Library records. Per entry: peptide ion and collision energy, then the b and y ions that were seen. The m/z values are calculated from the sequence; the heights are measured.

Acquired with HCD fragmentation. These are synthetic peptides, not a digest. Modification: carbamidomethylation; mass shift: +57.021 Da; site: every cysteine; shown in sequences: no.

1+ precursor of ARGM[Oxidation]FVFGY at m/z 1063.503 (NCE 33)
182.081 23 y1
228.146 100 b2
239.103 16 y2
285.167 29 b3
386.171 44 y3
485.239 15 y4

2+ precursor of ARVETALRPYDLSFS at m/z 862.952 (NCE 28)
228.146 6 b2
253.118 8 y2
449.267 6 b8^2
456.257 10 b4
628.341 6 b6
636.838 100 b11^2
736.896 4 b13^2
810.431 13 b14^2
827.433 4 y14^2
828.377 9 y7
897.526 7 b8
1269.647 9 y11
1497.758 5 y13

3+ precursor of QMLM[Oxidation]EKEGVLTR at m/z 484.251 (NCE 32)
175.119 28 y1
195.129 4 y3^2
244.663 2 y4^2
260.106 4 b2
276.167 34 y2
373.190 1 b3
389.251 89 y3
401.743 17 y7^2
466.264 10 y8^2
488.319 19 y4
539.782 60 y9^2
545.341 100 y5
596.324 43 y10^2
661.844 8 y11^2
674.383 71 y6
802.478 15 y7
931.521 12 y8
1078.556 1 y9

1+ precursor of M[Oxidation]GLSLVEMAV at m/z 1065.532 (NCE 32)
205.064 42 b2
318.148 100 b3
405.180 42 b4
518.264 29 b5
617.333 24 b6
746.375 23 b7
877.416 10 b8

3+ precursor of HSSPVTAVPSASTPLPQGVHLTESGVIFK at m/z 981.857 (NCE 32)
147.113 16 y1
225.098 31 b2
294.181 33 y2
312.130 19 b3
407.265 12 y3
508.251 10 b5
563.355 5 y5
565.814 7 y10^2
609.299 7 b6
650.387 8 y6
680.336 27 b7
756.414 68 y14^2
779.405 100 b8
812.956 6 y15^2
861.483 23 y16^2
880.477 15 y8
912.007 8 y17^2
991.041 4 y19^2
993.562 14 y9
1034.526 7 b11
1083.071 34 b22^2
1083.084 34 y21^2
1121.559 5 b12
1130.620 25 y10
1132.618 5 y22^2
1219.619 9 b25^2
1222.606 15 b13
1229.689 6 y11
1286.710 13 y12
1316.721 5 y26^2
1432.743 17 b15
1511.822 45 y14
1721.958 20 y16

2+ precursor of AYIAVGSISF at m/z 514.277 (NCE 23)
166.086 100 y1
235.108 31 b2
253.118 87 y2
348.192 22 b3
419.229 31 b4
510.256 31 y5
518.297 26 b5
575.319 12 b6
662.351 18 b7
680.361 12 y7
793.445 13 y8
862.467 22 b9

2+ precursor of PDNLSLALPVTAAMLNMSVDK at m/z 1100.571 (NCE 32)
213.087 12 b2
262.140 3 y2
327.130 68 b3
361.208 3 y3
440.214 28 b4
448.240 7 y4
527.246 18 b5
579.281 7 y5
640.323 9 y12^2
640.330 9 b6
711.367 31 b7
806.408 15 y7
824.451 11 b8
937.448 11 y8
1008.485 9 y9
1079.522 8 y10
1180.570 11 y11
1279.638 4 y12
1376.691 100 y13
1489.775 20 y14
1560.812 12 y15
1760.928 4 y17

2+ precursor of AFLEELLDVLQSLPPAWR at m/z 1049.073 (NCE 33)
175.119 11 y1
219.113 5 b2
332.197 6 b3
361.198 5 y2
461.239 4 b4
529.288 10 y4
590.282 8 b5
626.341 100 y5
703.366 13 b6
739.425 7 y6
816.450 6 b7
826.457 17 y7
931.477 9 b8
954.516 17 y8
1030.546 10 b9
1067.600 20 y9
1166.668 8 y10
1281.695 17 y11
1394.779 11 y12
1507.863 4 y13

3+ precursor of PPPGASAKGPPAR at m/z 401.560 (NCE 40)
175.119 46 y1
195.113 11 b2
343.209 42 y3
440.262 29 y4
456.257 12 y10^2
497.283 100 y5
504.783 32 y11^2
625.378 27 y6
696.415 15 y7
783.447 20 y8
911.506 25 y10
1008.559 14 y11

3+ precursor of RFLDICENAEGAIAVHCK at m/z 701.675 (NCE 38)
147.113 49 y1
304.177 9 b2
307.143 40 y2
417.261 11 b3
444.202 56 y3
467.726 5 b7^2
532.288 100 b4
543.271 13 y4
560.266 17 b9^2
614.308 26 y5
645.372 60 b5
727.392 7 y6
798.429 6 y7
805.403 28 b6
855.451 19 y8
934.445 22 b7
984.493 9 y9
1048.488 23 b8

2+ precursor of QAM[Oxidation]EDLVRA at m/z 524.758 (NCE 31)
200.103 13 b2
246.156 45 y2
345.224 34 y3
347.138 4 b3
425.210 18 y7^2
458.309 69 y4
460.729 5 y8^2
480.234 20 b8^2
573.336 80 y5
702.378 100 y6
849.413 44 y7
920.451 14 y8

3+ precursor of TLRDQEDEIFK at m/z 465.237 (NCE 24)
147.113 11 y1
186.124 1 b3^2
204.136 1 y3^2
215.139 11 b2
243.637 4 b4^2
294.181 15 y2
307.666 7 b5^2
326.171 3 y5^2
371.240 2 b3
372.188 13 b6^2
407.265 13 y3
429.701 9 b7^2
454.722 2 y7^2
486.267 6 b4
494.223 4 b8^2
536.308 18 y4
550.765 1 b9^2
590.286 100 y9^2
614.326 16 b5
646.828 63 y10^2
651.335 45 y5
743.368 5 b6
780.377 16 y6
858.395 3 b7
908.436 1 y7
987.438 8 b8
1100.522 3 b9